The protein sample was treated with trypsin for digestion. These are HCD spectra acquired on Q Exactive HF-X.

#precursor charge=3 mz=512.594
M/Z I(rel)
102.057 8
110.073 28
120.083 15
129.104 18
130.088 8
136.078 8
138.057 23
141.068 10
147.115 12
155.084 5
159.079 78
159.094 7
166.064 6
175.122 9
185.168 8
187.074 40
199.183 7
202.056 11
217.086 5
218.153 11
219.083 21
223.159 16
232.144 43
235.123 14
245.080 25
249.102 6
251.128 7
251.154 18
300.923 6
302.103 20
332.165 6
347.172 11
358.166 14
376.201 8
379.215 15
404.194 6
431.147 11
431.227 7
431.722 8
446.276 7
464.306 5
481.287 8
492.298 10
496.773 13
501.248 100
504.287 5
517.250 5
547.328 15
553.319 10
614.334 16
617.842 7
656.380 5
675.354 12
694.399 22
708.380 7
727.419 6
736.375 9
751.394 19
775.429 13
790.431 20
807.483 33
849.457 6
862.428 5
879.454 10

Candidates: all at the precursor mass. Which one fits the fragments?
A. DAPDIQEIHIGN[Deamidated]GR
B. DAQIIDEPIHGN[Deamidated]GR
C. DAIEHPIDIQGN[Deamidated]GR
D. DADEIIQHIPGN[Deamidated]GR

D
Count of matched b and y ions: 6 for A, 8 for B, 7 for C and 17 for D.

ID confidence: high
Labelled peaks: {"102.057": "imm. E", "110.073": "imm. H", "155.084": "int. PG", "159.079": "a2", "175.122": "y1", "187.074": "b2", "217.086": "int. DE-CO", "223.159": "int. HI-CO", "232.144": "y2", "245.080": "int. DE", "251.128": "y5²⁺", "251.154": "int. HI", "302.103": "b3", "347.172": "y3", "358.166": "int. DEI", "376.201": "y7²⁺", "379.215": "int. IQH", "404.194": "y4", "431.147": "b4", "431.722": "y8-NH3²⁺", "492.298": "int. IIQH", "496.773": "y9²⁺", "501.248": "y5", "553.319": "y10²⁺", "614.334": "y6", "617.842": "y11²⁺", "675.354": "y12²⁺", "751.394": "y7", "862.428": "y8-NH3", "879.454": "y8"}